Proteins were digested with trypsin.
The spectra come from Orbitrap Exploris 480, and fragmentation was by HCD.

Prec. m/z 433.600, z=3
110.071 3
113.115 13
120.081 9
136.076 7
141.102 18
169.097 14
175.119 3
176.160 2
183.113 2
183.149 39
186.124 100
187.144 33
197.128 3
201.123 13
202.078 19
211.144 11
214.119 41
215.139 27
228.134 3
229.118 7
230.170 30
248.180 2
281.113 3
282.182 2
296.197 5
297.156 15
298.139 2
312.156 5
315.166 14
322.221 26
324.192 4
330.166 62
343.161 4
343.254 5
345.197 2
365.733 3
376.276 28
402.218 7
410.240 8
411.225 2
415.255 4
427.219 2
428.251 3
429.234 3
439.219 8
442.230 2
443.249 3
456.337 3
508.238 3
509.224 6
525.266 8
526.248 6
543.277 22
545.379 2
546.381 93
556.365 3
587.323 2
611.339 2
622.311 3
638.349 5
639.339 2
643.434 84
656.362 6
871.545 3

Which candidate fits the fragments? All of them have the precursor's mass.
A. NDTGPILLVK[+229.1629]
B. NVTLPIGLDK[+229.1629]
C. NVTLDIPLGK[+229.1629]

Answer: C
For the b and y ions, the match counts are 2 for A, 5 for B and 10 for C.

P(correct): 99%
Fragment ions: 183.11 int(VT-H2O); 183.15 int(IP-CO); 186.12 a2+; 187.14 int(TL-CO); 197.13 int(TL-H2O); 201.12 int(VT); 211.14 int(IP); 214.12 b2+; 215.14 int(TL); 229.12 int(LD); 230.17 cleaved tag; 297.16 b3-H2O+; 298.14 b3-NH3+; 312.16 int(TLD-H2O); 315.17 b3+; 322.22 y4++; 330.17 int(TLD); 376.28 y1+; 410.24 b4-H2O+; 411.23 b4-NH3+; 428.25 b4+; 429.23 int(VTLD); 443.25 int(TLDI); 525.27 b5-H2O+; 526.25 b5-NH3+; 543.28 b5+; 546.38 y3+; 638.35 b6-H2O+; 639.34 b6-NH3+; 643.43 y4+; 656.36 b6+; 871.55 y6+